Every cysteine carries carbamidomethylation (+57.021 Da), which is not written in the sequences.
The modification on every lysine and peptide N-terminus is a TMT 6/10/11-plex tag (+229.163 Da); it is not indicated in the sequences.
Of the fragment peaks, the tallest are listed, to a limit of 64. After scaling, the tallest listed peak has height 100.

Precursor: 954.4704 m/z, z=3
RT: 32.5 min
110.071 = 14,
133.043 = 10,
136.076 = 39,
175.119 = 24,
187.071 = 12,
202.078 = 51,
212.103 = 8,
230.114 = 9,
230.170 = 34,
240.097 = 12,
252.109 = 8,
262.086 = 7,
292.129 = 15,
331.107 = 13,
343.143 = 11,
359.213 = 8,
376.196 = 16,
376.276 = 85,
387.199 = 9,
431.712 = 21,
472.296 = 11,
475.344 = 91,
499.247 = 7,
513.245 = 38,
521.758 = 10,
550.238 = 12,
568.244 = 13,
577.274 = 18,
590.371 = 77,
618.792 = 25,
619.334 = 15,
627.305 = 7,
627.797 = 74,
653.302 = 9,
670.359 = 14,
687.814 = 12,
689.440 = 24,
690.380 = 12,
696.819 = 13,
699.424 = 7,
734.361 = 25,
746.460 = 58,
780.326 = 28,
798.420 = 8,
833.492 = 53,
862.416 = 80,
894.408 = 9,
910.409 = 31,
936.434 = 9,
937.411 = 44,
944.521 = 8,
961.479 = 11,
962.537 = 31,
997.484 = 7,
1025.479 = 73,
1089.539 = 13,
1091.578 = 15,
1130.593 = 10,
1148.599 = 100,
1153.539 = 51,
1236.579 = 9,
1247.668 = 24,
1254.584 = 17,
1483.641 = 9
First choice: ELM[Oxidation]DQYQTCSLVGEESGVDVK
Posterior probability: 0.99
Molecular formula: C115[13C]8H199N27[15N]2O44S2; Error: +0.6 ppm; Explained intensity: 66%; Backbone bonds with an ion: 18 of 20; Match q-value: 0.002; Precursor neutral mass: 2860.389 Da; Order not fixed by the main ion series: C9-L11
Assignments: 1148.599 -> y(9), 475.344 -> y(2), 376.276 -> y(1), 862.416 -> b(5), 590.371 -> y(3), 1025.479 -> b(6), 746.460 -> y(5), 833.492 -> y(6), 1153.539 -> b(7), 136.076 -> Y immonium, 230.170 -> intact tag, 962.537 -> y(7), 734.361 -> b(4), 689.440 -> y(4), 1247.668 -> y(10), 1254.584 -> b(8), 292.129 -> internal QY, 619.334 -> b(3), 1091.578 -> y(8), 670.359 -> b(4)-CH4SO, 1089.539 -> b(7)-CH4SO, 187.071 -> internal GE, 472.296 -> b(2), 961.479 -> b(6)-CH4SO, 1130.593 -> y(9)-H2O, 133.043 -> C(cam) immonium, 1236.579 -> b(8)-H2O, 1483.641 -> b(10)-H2O, 230.114 -> internal QT, 944.521 -> y(7)-H2O, 798.420 -> b(5)-CH4SO, 212.103 -> internal QT-H2O, 359.213 -> b(1), 997.484 -> a(6), 262.086 -> internal TC

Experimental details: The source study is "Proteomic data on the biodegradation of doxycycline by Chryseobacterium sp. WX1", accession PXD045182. Sample: Chryseobacterium sp. P567. The sample: strain: WX1; material: cells; time: 24 h; medium: doxycycline degradation medium. Digestion: trypsin. Run on Orbitrap Exploris 480, fragmented with HCD.